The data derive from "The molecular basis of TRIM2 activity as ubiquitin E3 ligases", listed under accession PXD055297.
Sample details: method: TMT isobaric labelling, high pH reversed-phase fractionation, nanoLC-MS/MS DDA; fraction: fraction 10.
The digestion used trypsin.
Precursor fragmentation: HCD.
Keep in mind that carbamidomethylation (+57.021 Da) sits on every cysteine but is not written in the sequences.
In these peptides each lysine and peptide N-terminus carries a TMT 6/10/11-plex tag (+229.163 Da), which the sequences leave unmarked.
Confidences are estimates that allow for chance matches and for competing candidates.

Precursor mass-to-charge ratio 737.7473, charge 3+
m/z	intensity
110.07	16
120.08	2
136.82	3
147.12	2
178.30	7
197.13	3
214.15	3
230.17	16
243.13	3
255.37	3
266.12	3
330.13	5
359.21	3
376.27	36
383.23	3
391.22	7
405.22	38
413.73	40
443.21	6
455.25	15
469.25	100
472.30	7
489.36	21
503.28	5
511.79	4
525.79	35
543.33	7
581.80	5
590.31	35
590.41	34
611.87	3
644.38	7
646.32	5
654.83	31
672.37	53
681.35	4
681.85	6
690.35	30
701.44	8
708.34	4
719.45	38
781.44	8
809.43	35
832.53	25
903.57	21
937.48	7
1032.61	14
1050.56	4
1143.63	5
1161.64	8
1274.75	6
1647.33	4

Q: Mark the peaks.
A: 376.27 (y1); 489.36 (y2); 590.41 (y3); 719.45 (y4); 832.53 (y5); 903.57 (y6); 1032.61 (y7); 1161.64 (y8); 1274.75 (y9); 359.21 (b1); 472.30 (b2); 543.33 (b3); 672.37 (b4); 809.43 (b5); 405.22 (b5++); 469.25 (b6++); 525.79 (b7++); 590.31 (b8++); 654.83 (b9++); 690.35 (b10++); 701.44 (y4-H2O); 581.80 (b8-NH3++); 646.32 (b9-NH3++); 681.35 (b10-H2O++); 644.38 (a4); 781.44 (a5); 243.13 (int LE); 266.12 (int HQ); 330.13 (int EEA); 443.21 (int LEEA); 110.07 (imm H); 230.17 (intact tag)

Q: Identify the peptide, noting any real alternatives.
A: EIAEHQLEEALETLK, confident, 99%

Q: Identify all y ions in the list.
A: y1, y2, y3, y4, y5, y6, y7, y8 and y9.

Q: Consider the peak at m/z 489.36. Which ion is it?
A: You are looking at y2 at m/z 489.36, which corresponds to the last 2 residues (LK), charge 1+.

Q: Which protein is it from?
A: Protein bicaudal D homolog 1 (BICD1, Q96G01, Homo sapiens), residues 225 to 239; number of other genes with the same peptide: 1.

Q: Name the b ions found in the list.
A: b1, b2, b3, b4, b5, b6, b7, b8, b9 and b10.